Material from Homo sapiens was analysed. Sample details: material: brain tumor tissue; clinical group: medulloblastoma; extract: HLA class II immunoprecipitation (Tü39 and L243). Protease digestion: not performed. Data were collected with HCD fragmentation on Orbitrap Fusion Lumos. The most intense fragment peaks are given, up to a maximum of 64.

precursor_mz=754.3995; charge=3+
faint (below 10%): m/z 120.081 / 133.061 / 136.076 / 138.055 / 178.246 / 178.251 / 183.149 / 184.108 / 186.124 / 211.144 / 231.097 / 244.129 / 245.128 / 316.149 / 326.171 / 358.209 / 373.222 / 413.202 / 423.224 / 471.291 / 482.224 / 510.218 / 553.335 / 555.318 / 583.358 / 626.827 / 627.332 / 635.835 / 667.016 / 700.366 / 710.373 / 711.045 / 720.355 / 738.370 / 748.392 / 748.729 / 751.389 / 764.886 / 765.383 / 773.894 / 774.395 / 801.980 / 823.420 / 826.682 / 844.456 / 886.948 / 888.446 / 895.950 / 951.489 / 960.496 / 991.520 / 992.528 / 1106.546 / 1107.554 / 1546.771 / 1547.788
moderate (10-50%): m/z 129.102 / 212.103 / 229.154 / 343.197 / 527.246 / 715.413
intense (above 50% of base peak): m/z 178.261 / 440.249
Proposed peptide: EEGKEKKVNIDFEPFKPIN
Estimated confidence: probable, 90%
Elemental formula: C103H161N25O32; Precursor error: +1.2 ppm; Backbone bonds with an ion: 7 of 18; Protein's organism: Homo sapiens; Observed mass: 2260.177 Da; Stretches of unproven order: E1-I10, P14-F15, P17-I18
Assigned peaks:
y3: 343.197
y6: 715.413
immonium F: 120.081
b13-17^2+: 765.383
y1: 133.061
b13^2+ isotope: 774.395
b13-18^2+: 764.886
b13^2+: 773.894
b11^2+: 635.835
b11-18^2+ isotope: 627.332
y8 isotope: 992.528
y6^2+: 358.209
y9 isotope: 1107.554
y8: 991.520
y9: 1106.546
b15^2+: 895.950
p-18^3+: 748.392
a2: 231.097
b11-18^2+: 626.827
y4: 471.291
y3-17: 326.171
b15-18^2+: 886.948
b16-17^2+: 951.489
b12-18^2+: 700.366
b13: 1546.771
y7: 844.456